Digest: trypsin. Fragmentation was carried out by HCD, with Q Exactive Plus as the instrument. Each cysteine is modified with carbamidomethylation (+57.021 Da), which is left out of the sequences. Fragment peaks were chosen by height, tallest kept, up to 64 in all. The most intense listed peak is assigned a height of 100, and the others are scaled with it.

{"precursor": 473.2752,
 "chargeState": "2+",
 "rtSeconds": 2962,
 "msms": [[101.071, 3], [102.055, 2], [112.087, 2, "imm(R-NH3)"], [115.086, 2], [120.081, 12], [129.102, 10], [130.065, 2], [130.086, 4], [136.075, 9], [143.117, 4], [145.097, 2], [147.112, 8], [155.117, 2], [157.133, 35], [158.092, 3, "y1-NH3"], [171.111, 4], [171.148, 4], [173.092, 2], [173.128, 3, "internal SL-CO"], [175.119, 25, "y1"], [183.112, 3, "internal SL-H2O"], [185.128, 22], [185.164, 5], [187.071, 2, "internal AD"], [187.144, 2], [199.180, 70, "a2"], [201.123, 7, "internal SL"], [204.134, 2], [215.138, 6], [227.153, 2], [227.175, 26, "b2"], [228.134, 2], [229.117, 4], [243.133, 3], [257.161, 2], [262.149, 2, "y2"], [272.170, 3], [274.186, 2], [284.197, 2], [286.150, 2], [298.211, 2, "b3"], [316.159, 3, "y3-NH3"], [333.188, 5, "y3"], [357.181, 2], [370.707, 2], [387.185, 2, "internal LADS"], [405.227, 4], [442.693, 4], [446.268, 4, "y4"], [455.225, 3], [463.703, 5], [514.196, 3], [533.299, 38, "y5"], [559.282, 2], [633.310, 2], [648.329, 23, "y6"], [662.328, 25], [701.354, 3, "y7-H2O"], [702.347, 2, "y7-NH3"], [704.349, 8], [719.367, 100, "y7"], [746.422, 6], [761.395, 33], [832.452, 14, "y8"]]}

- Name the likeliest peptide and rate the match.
  LLADSLASR - high
Probable co-eluting peptide: ALVEQMVR (2+), giving 185.128 -> b2, 274.186 -> y2, 284.197 -> b3, 405.227 -> y3, 662.328 -> y5, 761.395 -> y6